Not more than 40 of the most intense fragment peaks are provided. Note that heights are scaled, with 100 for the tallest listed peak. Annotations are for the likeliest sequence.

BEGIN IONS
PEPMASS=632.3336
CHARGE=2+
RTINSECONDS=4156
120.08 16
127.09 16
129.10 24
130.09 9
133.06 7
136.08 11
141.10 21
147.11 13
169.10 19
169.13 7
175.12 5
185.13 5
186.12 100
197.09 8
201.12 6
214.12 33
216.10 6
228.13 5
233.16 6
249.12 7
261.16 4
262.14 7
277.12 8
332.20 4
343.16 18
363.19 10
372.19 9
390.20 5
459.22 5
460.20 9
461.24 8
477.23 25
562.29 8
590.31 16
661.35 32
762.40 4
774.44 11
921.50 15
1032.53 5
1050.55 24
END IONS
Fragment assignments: 147.11 y1 +K | 262.14 y2 +D | 363.19 y3 +T | 477.23 y4 +N | 590.31 y5 +I | 661.35 y6 +A | 774.44 y7 +I | 921.50 y8 +F | 1050.55 y9 +E | 214.12 b2 +NV | 343.16 b3 +E | 129.10 y1-H2O | 130.09 y1-NH3 | 459.22 y4-H2O | 460.20 y4-NH3 | 1032.53 y9-H2O | 197.09 b2-NH3 | 186.12 a2 | 185.13 IA internal | 216.10 NT internal | 228.13 IN internal | 233.16 FI-CO internal | 249.12 EF-CO internal | 261.16 FI internal | 277.12 EF internal | 332.20 FIA internal | 372.19 EFI-H2O internal | 390.20 EFI internal | 461.24 EFIA internal | 120.08 immonium F
Possible sequences: {"NVEFIAINTDK": "99%"}
Elemental formula: C56H90N14O19
Calculated mass: 1262.6507 Da
Mass error: +1.6 ppm
Cleavages seen: 9 of 10
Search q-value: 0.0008
Precursor neutral mass: 1262.653 Da
Order taken from the database: N1-V2

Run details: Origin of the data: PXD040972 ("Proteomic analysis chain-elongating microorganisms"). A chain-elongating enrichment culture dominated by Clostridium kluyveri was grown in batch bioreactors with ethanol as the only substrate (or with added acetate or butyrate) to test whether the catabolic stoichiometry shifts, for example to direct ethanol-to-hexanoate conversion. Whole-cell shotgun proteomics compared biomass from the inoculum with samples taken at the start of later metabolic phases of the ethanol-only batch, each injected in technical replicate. Conditions of this sample: organism: Clostridium kluyveri-dominated enrichment culture; material: cell pellet; medium: mineral medium. enzyme=trypsin. Instrument = Q Exactive; fragmentation = HCD.